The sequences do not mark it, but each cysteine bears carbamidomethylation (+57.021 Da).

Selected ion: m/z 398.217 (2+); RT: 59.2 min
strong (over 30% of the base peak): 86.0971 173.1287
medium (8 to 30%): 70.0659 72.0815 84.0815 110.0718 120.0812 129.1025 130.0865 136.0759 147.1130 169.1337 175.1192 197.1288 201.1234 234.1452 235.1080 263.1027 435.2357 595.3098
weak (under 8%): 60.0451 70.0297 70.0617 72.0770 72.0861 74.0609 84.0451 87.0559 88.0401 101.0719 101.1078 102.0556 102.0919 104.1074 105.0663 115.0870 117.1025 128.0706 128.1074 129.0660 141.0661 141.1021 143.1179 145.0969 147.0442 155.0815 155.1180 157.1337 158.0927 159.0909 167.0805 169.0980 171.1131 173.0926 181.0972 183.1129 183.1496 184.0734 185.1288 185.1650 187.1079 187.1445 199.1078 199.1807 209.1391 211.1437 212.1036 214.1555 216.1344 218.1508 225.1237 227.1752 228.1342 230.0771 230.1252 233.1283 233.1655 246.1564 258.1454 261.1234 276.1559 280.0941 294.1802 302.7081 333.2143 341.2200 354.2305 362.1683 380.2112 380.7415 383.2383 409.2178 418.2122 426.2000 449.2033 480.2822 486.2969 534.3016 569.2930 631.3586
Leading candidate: SIDFVSK (95%)
Chemical formula: C36H58N8O12 | Intensity explained: 56% | Backbone bonds with an ion: 5 of 6 | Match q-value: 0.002 | Organism: Caenorhabditis elegans | Precursor neutral mass: 794.419 Da | Residues whose order the peaks leave open: S1-I2
Peak assignments:
147.1130: y1
234.1452: y2
333.2143: y3
480.2822: y4
595.3098: y5
201.1234: b2
129.1025: y1-H2O
130.0865: y1-NH3
216.1344: y2-H2O
183.1129: b2-H2O
60.0451: a1
173.1287: a2
169.0980: int. VS-H2O
187.1079: int. VS
235.1080: int. DF-CO
263.1027: int. DF
449.2033: int. DFVS
72.0815: imm. V
84.0815: imm. K-NH3
86.0971: imm. L/I
88.0401: imm. D
101.1078: imm. K
120.0812: imm. F

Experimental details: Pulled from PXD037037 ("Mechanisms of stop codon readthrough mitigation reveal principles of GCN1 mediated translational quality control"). The study's record names Caenorhabditis elegans and Homo sapiens. Protease for the digest: trypsin. Mass spectrometer Q Exactive HF, fragmentation HCD.